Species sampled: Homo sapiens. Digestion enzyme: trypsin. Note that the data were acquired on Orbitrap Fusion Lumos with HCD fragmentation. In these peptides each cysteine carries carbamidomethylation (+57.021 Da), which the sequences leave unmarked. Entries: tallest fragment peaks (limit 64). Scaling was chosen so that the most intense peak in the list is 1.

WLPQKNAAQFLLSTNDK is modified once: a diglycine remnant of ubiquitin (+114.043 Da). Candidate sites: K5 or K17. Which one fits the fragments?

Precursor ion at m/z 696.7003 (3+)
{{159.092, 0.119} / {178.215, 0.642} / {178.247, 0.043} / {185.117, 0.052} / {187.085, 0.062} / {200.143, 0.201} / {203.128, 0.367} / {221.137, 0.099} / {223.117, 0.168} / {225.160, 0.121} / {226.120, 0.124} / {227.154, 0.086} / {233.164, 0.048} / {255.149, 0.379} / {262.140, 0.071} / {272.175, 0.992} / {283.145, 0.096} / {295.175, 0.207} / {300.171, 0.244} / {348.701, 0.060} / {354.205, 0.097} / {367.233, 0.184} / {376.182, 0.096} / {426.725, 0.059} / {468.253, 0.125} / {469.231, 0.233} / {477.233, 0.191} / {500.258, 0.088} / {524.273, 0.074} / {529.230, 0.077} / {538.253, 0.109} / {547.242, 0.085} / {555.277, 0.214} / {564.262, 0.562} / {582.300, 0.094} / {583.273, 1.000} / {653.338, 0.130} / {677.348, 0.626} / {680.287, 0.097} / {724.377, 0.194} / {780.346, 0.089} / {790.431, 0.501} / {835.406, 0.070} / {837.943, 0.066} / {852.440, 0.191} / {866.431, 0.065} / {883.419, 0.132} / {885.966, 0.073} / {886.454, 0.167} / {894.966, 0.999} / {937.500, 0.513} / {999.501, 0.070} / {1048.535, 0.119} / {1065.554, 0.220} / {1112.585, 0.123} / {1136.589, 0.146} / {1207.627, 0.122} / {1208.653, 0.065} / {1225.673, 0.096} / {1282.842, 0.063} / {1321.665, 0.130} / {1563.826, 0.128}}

For y5 at 564.262, y6 at 677.348 and y8 at 937.500, K5 gives a match and placement on K17 gives none. The modification is on K5: WLPQK(gg)NAAQFLLSTNDK.

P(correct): 99%
Marked peaks: 159.09 W immonium, 226.12 internal-PQ, 262.14 y2, 272.18 a2, 300.17 b2, 376.18 y3, 468.25 internal-PQK(gg), 477.23 y4, 524.27 y9-H2O 2+, 547.24 y5-NH3, 564.26 y5, 582.30 internal-PQK(gg)N, 653.34 internal-PQK(gg)NA, 677.35 y6, 724.38 internal-PQK(gg)NAA, 790.43 y7, 885.97 y15-H2O 2+, 886.45 y15-NH3 2+, 894.97 y15 2+, 937.50 y8, 1048.54 y9-NH3, 1065.55 y9, 1136.59 y10, 1207.63 y11, 1321.67 y12, 1563.83 y13